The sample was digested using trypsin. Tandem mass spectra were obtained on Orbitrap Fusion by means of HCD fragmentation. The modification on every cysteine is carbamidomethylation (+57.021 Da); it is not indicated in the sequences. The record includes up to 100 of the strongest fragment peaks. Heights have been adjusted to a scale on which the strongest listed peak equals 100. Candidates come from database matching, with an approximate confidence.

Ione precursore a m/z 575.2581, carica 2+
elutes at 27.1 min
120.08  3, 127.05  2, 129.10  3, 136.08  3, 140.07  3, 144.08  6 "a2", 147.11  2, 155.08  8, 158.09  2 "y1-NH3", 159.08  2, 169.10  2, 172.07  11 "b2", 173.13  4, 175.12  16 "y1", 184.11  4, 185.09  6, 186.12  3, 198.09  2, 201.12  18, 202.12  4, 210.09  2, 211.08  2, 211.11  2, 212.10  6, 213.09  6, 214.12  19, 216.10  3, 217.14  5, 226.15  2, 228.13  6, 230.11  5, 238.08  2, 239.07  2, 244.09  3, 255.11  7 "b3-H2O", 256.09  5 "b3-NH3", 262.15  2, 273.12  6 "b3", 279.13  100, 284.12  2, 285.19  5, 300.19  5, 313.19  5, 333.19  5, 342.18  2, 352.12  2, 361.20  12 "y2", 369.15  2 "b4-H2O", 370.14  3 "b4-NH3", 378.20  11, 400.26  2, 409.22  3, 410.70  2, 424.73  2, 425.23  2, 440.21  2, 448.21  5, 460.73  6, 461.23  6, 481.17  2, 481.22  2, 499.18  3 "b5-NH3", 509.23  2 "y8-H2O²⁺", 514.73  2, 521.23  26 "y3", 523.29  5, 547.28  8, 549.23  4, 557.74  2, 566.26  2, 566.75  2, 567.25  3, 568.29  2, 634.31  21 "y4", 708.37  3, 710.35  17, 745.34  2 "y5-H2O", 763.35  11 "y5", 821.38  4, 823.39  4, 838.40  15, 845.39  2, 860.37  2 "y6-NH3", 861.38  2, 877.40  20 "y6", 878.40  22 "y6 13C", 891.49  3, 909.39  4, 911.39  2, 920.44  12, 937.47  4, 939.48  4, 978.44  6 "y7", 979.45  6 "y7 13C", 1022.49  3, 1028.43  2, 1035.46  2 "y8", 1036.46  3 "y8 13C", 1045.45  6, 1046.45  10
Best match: NGTNELCWR (99%)
Elemental formula: C47H72N16O16S | Calculated mass: 1148.5033 Da | Precursor mass error: -1.4 ppm | Backbone bonds with an ion: 8 of 8 | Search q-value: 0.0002 | Stretches of unproven order: none
Likely interfering peptide: GGVVQYVDASR [z=2] - b3 214.12, y2 262.15, b4 313.19, y3 333.19, y4 448.21, y5 547.28, y6 710.35, y7 838.40, y8 937.47